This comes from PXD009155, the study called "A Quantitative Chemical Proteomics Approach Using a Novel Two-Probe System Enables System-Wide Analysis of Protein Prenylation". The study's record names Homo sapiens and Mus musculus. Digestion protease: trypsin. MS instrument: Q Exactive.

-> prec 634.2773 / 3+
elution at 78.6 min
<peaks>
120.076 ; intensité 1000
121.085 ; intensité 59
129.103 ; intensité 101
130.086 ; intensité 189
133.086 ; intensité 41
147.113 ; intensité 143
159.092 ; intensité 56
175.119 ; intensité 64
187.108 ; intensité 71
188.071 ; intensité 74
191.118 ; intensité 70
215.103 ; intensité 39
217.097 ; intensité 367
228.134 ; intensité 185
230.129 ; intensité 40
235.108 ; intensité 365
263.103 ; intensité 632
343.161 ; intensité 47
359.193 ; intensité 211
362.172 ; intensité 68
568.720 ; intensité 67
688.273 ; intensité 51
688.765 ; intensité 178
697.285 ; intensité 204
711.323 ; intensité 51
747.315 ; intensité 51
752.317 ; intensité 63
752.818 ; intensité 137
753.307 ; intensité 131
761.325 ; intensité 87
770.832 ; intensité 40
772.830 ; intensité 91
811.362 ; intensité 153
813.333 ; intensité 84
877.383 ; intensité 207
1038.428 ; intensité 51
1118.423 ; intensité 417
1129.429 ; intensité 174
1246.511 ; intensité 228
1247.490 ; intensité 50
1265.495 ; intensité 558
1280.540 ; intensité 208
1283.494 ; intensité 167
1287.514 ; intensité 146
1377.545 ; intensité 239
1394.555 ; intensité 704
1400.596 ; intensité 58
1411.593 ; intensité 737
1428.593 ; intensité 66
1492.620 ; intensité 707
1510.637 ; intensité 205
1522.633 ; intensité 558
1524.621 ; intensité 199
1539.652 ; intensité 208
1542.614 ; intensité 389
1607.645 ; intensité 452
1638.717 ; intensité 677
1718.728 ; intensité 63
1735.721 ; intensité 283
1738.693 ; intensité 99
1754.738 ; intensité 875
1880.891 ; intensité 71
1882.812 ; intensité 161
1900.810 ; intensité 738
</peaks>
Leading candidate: FDVQFPENNWINPDK with a calcium ion in place of two protons (+37.947 Da) (unlocalised) [0.90]
Labelled peaks: 129.103 y(1)-H2O, 130.086 y(1)-NH3, 147.113 y(1), 159.092 W immonium, 187.108 int. DV-CO, 215.103 int. DV, 228.134 int. VQ, 235.108 a(2), 263.103 b(2), 343.161 int. DVQ, 359.193 y(3), 362.172 b(3), 761.325 y(12)-H2O++, 811.362 y(13)-NH3++, 877.383 y(14)++, 1129.429 b(9), 1246.511 y(10)-H2O, 1247.490 y(10)-NH3, 1394.555 y(11)-NH3, 1400.596 a(11), 1411.593 y(11), 1428.593 b(11), 1522.633 y(12)-NH3, 1524.621 b(12)-H2O, 1539.652 y(12), 1638.717 y(13), 1735.721 y(14)-H2O, 1900.810 prec